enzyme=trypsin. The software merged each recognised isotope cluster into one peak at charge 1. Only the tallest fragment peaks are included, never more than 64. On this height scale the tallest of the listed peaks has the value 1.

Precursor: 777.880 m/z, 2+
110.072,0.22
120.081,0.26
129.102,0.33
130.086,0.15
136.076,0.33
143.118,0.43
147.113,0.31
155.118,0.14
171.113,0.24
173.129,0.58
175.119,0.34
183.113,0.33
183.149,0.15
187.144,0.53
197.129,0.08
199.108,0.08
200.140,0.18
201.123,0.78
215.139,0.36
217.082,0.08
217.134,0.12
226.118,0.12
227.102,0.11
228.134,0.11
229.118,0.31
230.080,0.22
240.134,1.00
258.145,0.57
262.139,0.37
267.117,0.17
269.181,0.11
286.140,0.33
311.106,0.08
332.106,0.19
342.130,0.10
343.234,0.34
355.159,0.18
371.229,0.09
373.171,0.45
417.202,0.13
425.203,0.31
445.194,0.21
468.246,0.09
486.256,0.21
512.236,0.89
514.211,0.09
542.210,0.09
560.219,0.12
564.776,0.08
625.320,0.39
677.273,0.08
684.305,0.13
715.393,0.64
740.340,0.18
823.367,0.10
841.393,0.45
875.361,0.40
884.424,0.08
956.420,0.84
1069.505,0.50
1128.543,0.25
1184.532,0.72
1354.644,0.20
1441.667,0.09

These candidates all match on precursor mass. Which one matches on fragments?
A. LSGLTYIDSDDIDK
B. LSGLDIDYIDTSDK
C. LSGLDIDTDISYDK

C - LSGLDIDTDISYDK. b and y ions with a match: 8 for A, 12 for B and 16 for C.

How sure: 99%
Fragment assignments: y_1 = 147.113 | y_2 = 262.139 | y_3 = 425.203 | y_4 = 512.236 | y_5 = 625.320 | y_6 = 740.340 | y_7 = 841.393 | y_8 = 956.420 | y_9 = 1069.505 | y_10 = 1184.532 | y_12 = 1354.644 | y_13 = 1441.667 | b_2 = 201.123 | b_3 = 258.145 | b_4 = 371.229 | b_5 = 486.256 | y_1-H2O = 129.102 | y_1-NH3 = 130.086 | b_2-H2O = 183.113 | b_3-H2O = 240.134 | b_5-H2O = 468.246 | a_2 = 173.129 | a_4 = 343.234 | int(GL-CO) = 143.118 | int(GL) = 171.113 | int(DT) = 217.082 | int(LD) = 229.118 | int(GLD) = 286.140 | int(DTD) = 332.106 | int(SGLD) = 373.171 | int(DIDT) = 445.194 | immonium Y = 136.076